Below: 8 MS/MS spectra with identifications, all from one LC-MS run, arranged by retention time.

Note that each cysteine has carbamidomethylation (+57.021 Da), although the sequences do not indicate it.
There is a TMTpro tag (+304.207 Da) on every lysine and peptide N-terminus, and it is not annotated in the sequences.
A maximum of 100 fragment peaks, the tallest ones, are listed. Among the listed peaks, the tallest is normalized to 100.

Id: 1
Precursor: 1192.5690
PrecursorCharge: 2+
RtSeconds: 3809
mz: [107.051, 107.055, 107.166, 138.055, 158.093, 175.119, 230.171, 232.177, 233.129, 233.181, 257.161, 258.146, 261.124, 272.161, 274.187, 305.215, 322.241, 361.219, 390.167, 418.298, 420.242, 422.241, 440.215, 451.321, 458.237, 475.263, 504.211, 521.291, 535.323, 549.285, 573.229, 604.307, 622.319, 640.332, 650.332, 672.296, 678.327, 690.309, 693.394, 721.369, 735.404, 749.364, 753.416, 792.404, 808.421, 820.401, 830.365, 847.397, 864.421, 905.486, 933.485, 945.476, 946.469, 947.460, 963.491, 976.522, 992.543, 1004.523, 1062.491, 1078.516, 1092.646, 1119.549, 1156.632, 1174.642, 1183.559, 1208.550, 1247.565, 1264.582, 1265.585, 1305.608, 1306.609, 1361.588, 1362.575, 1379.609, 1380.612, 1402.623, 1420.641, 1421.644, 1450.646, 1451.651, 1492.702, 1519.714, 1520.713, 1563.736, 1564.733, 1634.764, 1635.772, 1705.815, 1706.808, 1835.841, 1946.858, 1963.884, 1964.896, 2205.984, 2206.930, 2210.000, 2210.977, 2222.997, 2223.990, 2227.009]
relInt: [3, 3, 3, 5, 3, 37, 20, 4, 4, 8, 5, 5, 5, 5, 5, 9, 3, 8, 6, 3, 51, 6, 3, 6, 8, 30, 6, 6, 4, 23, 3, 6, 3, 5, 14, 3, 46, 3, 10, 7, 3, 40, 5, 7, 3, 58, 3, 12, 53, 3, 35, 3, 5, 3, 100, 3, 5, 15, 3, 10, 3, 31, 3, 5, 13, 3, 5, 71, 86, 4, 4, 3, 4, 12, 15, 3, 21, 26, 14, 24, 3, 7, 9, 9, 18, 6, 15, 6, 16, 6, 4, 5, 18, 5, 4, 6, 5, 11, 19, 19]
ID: DEEAALADGEDVPYENSVR selected as M+1
Reliability: firm, 99%
Alternatives: nothing close
Organism: Homo sapiens
Peak assignments:
158.09,y1-NH3+
175.12,y1+
233.13,internal PY-CO
257.16,y2-NH3+
261.12,internal PY
274.19,y2+
305.22,tag ion
361.22,y3+
390.17,internal PYE
420.24,b1+
458.24,y4-NH3+
475.26,y4+
504.21,internal PYEN
521.29,a2+
549.29,b2+
604.31,y5+
650.33,a3+
678.33,b3+
690.31,y12++
721.37,a4+
749.36,b4+
792.40,a5+
820.40,b5+
847.40,y7-NH3+
864.42,y7+
905.49,a6+
933.49,b6+
945.48,y8-H2O+
946.47,y8-NH3+
963.49,y8+
976.52,a7+
1004.52,b7+
1078.52,y9+
1119.55,b8+
1183.56,p-NH3++
1247.57,y11-NH3+
1264.58,y11+
1265.59,y11+ isotope
1305.61,b10+
1306.61,b10+ isotope
1361.59,y12-H2O+
1362.58,y12-NH3+
1379.61,y12+
1380.61,y12+ isotope
1402.62,b11-H2O+
1420.64,b11+
1421.64,b11+ isotope
1450.65,y13+
1451.65,y13+ isotope
1519.71,b12+
1520.71,b12+ isotope
1563.74,y14+
1564.73,y14+ isotope
1634.76,y15+
1635.77,y15+ isotope
1705.82,y16+
1706.81,y16+ isotope
1946.86,y18-NH3+
1963.88,y18+
1964.90,y18+ isotope

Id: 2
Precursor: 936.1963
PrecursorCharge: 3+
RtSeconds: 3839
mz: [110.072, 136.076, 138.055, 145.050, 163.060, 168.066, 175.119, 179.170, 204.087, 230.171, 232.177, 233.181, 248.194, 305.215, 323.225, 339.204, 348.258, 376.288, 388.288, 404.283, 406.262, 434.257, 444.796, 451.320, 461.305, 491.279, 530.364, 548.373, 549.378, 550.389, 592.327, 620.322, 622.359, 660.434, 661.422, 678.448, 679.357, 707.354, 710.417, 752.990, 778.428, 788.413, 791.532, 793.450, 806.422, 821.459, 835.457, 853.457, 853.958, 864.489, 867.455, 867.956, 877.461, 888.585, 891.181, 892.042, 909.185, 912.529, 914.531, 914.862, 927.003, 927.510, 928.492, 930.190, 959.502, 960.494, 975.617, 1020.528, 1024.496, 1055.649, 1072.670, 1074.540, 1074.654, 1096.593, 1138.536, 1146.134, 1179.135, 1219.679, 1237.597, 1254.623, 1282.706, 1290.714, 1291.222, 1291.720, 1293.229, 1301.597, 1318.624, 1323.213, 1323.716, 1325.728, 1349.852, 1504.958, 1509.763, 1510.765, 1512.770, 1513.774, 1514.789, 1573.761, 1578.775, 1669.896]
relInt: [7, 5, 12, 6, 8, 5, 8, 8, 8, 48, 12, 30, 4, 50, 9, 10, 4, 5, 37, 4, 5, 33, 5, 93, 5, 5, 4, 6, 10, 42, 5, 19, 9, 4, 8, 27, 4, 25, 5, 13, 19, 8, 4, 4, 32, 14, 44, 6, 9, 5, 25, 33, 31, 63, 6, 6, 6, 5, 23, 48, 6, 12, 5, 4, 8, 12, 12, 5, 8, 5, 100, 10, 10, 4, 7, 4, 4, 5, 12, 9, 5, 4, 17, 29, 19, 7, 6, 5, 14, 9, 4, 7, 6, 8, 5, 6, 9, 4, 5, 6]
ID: EGESVAM(ox)NYKPSPLQVK selected as M+1
Reliability: firm, 99%
Alternatives: nothing close
Organism: Homo sapiens
Peak assignments:
136.08,Imm-Y
305.22,tag ion
339.20,internal PLQ
406.26,a1+
434.26,b1+
444.80,y5++
451.32,y1+
491.28,b2+
530.36,internal KP
550.39,y2+
592.33,a3+
620.32,b3+
622.36,internal PSPLQV
660.43,y3-H2O+
661.42,y3-NH3+
678.45,y3+
679.36,a4+
707.35,b4+
710.42,internal NYK
752.99,y8++
778.43,a5+
788.41,b5-H2O+
791.53,y4+
806.42,b5+
867.46,b10++
867.96,b10++ isotope
877.46,b6+
888.59,y5+
914.53,p-CH4SO+++
914.86,p-CH4SO+++ isotope
930.19,p-NH3+++
959.50,b12++
960.49,b7-CH4SO+
975.62,y6+
1024.50,b7+
1055.65,y7-NH3+
1072.67,y7+
1074.54,b8-CH4SO+
1138.54,b8+
1237.60,b9-CH4SO+
1301.60,b9+
1669.90,b10-CH4SO+

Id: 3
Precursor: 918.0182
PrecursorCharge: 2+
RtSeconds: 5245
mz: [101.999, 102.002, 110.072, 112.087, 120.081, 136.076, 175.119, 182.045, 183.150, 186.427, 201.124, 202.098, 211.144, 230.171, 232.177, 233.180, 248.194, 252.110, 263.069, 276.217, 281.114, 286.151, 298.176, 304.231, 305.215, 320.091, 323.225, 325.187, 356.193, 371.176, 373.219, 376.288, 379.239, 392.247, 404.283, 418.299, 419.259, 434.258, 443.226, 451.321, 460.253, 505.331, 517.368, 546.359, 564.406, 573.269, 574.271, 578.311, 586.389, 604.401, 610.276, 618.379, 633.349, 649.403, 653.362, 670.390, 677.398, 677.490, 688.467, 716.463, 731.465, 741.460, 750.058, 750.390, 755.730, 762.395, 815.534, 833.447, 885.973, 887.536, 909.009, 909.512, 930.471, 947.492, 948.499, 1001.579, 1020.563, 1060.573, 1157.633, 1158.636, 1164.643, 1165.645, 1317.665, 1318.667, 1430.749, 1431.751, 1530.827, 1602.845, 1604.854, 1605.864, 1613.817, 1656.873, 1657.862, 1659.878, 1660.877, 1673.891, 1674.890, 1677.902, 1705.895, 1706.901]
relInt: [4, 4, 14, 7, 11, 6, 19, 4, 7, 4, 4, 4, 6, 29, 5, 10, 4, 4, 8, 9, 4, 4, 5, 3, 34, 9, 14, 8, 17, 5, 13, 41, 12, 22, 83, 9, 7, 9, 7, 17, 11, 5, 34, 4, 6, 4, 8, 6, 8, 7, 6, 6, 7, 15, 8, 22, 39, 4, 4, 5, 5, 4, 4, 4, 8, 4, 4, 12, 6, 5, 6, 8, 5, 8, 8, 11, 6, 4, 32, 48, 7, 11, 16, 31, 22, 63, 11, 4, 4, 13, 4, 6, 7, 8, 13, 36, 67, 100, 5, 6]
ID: VLCPINYPLSPTR selected as M+1
Reliability: firm, 99%
Alternatives: nothing close
Organism: Homo sapiens
Peak assignments:
112.09,Imm-R-NH3
136.08,Imm-Y
175.12,y1+
298.18,internal PLS
305.22,tag ion
325.19,internal PIN
356.19,y3-NH3+
371.18,internal LCP
373.22,y3+
376.29,a1+
404.28,b1+
443.23,y4-NH3+
460.25,y4+
517.37,b2+
649.40,a3+
653.36,y6-NH3+
670.39,y6+
677.40,b3+
833.45,y7+
887.54,b5+
909.01,p-NH3++
909.51,p-NH3++ isotope
930.47,y8-NH3+
947.49,y8+
948.50,y8+ isotope
1001.58,b6+
1060.57,y9+
1157.63,y10+
1158.64,y10+ isotope
1164.64,b7+
1165.65,b7+ isotope
1317.67,y11+
1318.67,y11+ isotope
1430.75,y12+
1431.75,y12+ isotope

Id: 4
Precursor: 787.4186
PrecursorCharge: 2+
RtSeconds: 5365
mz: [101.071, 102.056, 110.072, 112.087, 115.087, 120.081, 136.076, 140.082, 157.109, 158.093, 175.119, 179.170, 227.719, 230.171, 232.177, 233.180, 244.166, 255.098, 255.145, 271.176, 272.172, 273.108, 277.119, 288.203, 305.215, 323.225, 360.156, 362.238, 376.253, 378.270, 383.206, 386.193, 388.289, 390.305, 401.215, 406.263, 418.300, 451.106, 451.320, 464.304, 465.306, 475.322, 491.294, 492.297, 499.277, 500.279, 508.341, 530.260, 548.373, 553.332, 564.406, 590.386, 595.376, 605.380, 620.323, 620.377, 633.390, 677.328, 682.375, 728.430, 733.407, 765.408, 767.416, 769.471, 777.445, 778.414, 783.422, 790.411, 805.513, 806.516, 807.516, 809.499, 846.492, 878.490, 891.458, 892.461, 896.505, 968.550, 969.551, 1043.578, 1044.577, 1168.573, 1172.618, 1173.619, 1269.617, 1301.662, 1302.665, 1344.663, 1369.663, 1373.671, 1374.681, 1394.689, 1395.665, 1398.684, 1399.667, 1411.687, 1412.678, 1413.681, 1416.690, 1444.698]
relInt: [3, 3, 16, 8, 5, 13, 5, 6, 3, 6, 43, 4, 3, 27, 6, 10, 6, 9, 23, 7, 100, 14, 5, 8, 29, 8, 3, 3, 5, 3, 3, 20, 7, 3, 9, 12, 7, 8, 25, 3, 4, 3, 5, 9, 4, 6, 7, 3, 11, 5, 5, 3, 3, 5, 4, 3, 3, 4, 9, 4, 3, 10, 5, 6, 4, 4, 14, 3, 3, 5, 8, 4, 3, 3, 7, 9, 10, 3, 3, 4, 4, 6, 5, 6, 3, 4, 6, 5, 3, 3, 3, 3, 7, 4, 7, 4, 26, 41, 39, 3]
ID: TFETIFEEPR selected as M+1
Reliability: firm, 99%
Alternatives: nothing close
Organism: Homo sapiens
Peak assignments:
102.06,Imm-E
112.09,Imm-R-NH3
120.08,Imm-F
157.11,y1-H2O+
158.09,y1-NH3+
175.12,y1+
255.15,y2-NH3+
272.17,y2+
305.22,tag ion
378.27,a1+
383.21,y3-H2O+
401.22,y3+
406.26,b1+
530.26,y4+
553.33,b2+
677.33,y5+
682.38,b3+
765.41,b4-H2O+
783.42,b4+
790.41,y6+
878.49,b5-H2O+
891.46,y7+
892.46,y7+ isotope
896.51,b5+
1043.58,b6+
1044.58,b6+ isotope
1172.62,b7+
1173.62,b7+ isotope
1301.66,b8+
1302.67,b8+ isotope

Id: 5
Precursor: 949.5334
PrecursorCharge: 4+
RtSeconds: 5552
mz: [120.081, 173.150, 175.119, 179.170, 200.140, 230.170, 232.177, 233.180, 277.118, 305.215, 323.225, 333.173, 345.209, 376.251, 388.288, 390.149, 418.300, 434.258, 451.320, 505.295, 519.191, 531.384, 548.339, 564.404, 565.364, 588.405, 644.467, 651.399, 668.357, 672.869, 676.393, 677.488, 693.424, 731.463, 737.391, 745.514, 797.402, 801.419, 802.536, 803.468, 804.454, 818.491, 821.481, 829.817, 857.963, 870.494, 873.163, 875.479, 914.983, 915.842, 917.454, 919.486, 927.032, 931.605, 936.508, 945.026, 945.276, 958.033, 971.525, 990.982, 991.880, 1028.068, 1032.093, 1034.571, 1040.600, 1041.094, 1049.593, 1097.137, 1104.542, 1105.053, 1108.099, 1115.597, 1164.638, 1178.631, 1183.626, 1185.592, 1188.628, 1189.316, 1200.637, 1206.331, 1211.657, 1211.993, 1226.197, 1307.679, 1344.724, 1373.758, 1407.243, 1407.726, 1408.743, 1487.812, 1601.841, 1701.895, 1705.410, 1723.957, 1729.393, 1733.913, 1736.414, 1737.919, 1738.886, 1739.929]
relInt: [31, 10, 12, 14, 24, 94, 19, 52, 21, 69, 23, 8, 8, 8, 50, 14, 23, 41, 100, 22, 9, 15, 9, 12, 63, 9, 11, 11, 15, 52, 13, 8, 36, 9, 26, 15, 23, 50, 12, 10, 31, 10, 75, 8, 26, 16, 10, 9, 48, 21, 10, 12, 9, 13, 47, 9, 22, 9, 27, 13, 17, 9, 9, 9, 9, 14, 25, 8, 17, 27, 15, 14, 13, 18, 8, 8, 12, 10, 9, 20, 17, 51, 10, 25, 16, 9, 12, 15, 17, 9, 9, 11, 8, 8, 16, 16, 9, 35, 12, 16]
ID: EAYEKDEQINLLKEELDQQNK selected as M+1
Reliability: firm, 99%
Alternatives: nothing close
Organism: Homo sapiens
Peak assignments:
305.22,tag ion
434.26,b1+
451.32,y1+
505.30,b2+
548.34,y2-NH3+
565.36,y2+
668.36,b3+
672.87,b6++
676.39,y3-NH3+
693.42,y3+
737.39,b7++
797.40,b4+
801.42,b8++
803.47,y4-H2O+
804.45,y4-NH3+
821.48,y4+
829.82,b13+++
857.96,b9++
870.49,y9++
914.98,b10++
915.84,b15+++
919.49,y5-NH3+
927.03,y10++
936.51,y5+
945.03,p-NH3++++
945.28,p-NH3++++ isotope
971.53,b11++
991.88,b17+++
1028.07,b12++
1032.09,y12-NH3++
1034.57,b18+++
1040.60,y12++
1041.09,y12++ isotope
1049.59,y6+
1097.14,y13++
1178.63,y7+
1307.68,y8+
1344.72,b6+
1601.84,b8+

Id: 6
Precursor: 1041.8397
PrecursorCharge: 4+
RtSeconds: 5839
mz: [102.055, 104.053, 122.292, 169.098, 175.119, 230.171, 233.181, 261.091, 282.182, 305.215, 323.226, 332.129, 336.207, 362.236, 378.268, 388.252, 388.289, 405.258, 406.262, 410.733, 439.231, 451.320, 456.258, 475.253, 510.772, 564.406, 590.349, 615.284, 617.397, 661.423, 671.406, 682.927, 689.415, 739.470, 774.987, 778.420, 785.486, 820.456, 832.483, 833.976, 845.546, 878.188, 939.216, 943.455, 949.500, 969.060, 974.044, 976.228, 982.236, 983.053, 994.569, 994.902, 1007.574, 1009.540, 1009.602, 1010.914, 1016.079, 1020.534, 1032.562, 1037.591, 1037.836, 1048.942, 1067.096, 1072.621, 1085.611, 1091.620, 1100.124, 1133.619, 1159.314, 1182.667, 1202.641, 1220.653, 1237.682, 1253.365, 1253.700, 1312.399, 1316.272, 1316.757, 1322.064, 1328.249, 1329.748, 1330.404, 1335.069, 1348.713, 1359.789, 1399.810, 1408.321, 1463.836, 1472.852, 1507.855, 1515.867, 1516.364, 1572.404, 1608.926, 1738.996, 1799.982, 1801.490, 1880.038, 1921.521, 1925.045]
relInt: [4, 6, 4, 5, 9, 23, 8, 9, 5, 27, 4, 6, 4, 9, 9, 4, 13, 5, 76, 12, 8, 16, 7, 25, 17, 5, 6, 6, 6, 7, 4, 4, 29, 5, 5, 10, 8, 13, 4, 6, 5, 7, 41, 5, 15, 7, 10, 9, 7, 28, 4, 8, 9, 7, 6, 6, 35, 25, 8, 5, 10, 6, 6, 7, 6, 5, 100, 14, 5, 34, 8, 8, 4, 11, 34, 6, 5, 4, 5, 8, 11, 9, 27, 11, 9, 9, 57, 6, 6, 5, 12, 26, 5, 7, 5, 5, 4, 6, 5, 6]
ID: TPSVMEALSQPSKPAPPGISQIRPPPLPPQPPSR selected as M+1
Reliability: firm, 99%
Alternatives: nothing close
Organism: Homo sapiens
Peak assignments:
102.06,Imm-E
104.05,Imm-M
169.10,internal PA
175.12,y1+
261.09,internal ME
305.22,tag ion
332.13,internal MEA
378.27,a1+
406.26,b1+
439.23,y4-NH3+
456.26,y4+
590.35,b3+
615.28,internal PSVMEA
617.40,internal PSK
661.42,a4+
671.41,b4-H2O+
689.42,b4+
778.42,y7+
785.49,internal PSKPA
820.46,b5+
833.98,y15++
939.22,y24+++
949.50,b6+
974.04,b13-H2O++
983.05,b13++
994.57,b23+++
994.90,b23+++ isotope
1007.57,y19-NH3++
1010.91,y26+++
1016.08,y19++
1020.53,b7+
1067.10,b15++
1085.61,y10+
1091.62,b26+++
1100.12,y21++
1133.62,b8+
1182.67,y11+
1202.64,b9-H2O+
1220.65,b9+
1253.37,y33+++
1253.70,y33+++ isotope
1316.27,y22++
1330.40,b33+++
1348.71,b10+
1359.79,y23++
1399.81,y24-NH3++
1408.32,y24++
1463.84,y25-NH3++
1515.87,y26++
1516.36,y26++ isotope
1572.40,y27++

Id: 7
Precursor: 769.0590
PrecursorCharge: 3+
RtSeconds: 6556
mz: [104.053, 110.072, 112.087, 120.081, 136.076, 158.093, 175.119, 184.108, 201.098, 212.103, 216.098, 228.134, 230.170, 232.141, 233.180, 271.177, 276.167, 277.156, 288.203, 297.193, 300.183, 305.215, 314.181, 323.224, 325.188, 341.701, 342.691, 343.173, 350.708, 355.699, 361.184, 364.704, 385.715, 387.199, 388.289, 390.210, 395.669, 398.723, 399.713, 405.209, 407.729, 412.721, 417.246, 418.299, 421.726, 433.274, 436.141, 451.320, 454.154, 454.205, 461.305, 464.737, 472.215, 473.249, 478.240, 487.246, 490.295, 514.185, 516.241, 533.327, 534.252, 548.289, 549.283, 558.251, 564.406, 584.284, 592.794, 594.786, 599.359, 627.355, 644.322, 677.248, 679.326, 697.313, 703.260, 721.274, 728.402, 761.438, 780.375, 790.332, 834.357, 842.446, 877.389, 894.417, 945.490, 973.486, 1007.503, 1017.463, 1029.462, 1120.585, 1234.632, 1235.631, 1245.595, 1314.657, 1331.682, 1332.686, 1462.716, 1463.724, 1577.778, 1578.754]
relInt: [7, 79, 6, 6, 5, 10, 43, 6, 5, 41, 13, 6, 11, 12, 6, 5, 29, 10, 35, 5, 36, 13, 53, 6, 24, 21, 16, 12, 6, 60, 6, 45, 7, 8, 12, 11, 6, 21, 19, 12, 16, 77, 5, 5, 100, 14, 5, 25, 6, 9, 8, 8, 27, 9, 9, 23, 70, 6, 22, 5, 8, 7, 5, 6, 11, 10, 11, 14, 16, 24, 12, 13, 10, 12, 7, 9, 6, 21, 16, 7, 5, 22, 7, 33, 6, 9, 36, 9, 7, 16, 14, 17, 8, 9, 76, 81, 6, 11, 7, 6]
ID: GAGHTNMPNLLNTMMELR selected as M+1
Reliability: firm, 99%
Alternatives: nothing close
Organism: Homo sapiens
Peak assignments:
104.05,Imm-M
110.07,Imm-H
112.09,Imm-R-NH3
158.09,y1-NH3+
175.12,y1+
184.11,internal PN-CO
212.10,internal PN
216.10,internal TN
228.13,internal NL
271.18,y2-NH3+
288.20,y2+
305.22,tag ion
314.18,b4++
325.19,internal PNL
355.70,b5-H2O++
364.70,b5++
412.72,b6-H2O++
417.25,y3+
421.73,b6++
433.27,b2+
478.24,b7-H2O++
487.25,b7++
490.30,b3+
548.29,y4+
584.28,b9-NH3++
592.79,b9++
599.36,a4+
627.36,b4+
679.33,y5+
728.40,b5+
780.38,y6+
842.45,b6+
877.39,y7-NH3+
894.42,y7+
945.49,a7+
973.49,b7+
1007.50,y8+
1120.59,y9+
1234.63,y10+
1235.63,y10+ isotope
1314.66,y11-NH3+
1331.68,y11+
1332.69,y11+ isotope
1462.72,y12+
1463.72,y12+ isotope

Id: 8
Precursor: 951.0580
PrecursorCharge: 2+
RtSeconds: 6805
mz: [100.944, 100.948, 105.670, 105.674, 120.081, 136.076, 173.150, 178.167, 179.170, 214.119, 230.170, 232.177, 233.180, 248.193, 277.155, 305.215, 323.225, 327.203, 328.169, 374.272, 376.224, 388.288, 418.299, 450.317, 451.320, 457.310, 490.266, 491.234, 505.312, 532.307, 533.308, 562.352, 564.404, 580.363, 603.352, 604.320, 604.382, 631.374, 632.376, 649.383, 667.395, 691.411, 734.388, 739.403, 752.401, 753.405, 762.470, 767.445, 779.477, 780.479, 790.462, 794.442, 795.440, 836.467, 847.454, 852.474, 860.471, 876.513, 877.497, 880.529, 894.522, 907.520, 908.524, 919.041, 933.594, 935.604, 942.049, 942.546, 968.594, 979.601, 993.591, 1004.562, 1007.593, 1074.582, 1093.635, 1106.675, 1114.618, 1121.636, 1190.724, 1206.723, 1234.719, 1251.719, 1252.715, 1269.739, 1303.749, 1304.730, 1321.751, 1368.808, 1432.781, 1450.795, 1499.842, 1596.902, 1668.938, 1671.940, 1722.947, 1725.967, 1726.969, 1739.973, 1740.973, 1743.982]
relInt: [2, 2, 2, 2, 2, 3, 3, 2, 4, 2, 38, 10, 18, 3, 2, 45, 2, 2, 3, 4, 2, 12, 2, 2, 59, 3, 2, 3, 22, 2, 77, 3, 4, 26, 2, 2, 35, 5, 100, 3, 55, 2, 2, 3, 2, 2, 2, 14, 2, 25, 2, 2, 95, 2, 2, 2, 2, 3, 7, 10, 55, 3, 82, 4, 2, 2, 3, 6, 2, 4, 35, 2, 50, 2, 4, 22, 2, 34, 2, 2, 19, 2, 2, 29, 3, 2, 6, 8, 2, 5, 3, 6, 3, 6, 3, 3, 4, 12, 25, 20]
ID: PMVYLVNLSEK
Reliability: firm, 99%
Alternatives: nothing close
Organism: Homo sapiens
Peak assignments:
136.08,Imm-Y
214.12,internal VN
277.16,internal YL
305.22,tag ion
327.20,internal LVN
374.27,a1+
376.22,internal VYL
451.32,y1+
490.27,internal YLVN
505.31,a2+
533.31,b2+
562.35,y2-H2O+
580.36,y2+
604.38,a3+
632.38,b3+
649.38,y3-H2O+
667.40,y3+
762.47,y4-H2O+
767.45,a4+
780.48,y4+
795.44,b4+
876.51,y5-H2O+
877.50,y5-NH3+
880.53,a5+
894.52,y5+
908.52,b5+
942.05,p-H2O++
942.55,p-NH3++
979.60,a6+
993.59,y6+
1007.59,b6+
1093.64,a7+
1106.68,y7+
1121.64,b7+
1206.72,a8+
1234.72,b8+
1251.72,y8-H2O+
1252.72,y8-NH3+
1269.74,y8+
1303.75,b9-H2O+
1304.73,b9-NH3+
1321.75,b9+
1368.81,y9+
1432.78,b10-H2O+
1450.80,b10+
1499.84,y10+

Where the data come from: Sample details: organism: Homo sapiens; influenza A virus; strain: A549; material: cells; fraction: F13. The peptides come from proteins digested with trypsin. Note that fragmentation was by HCD.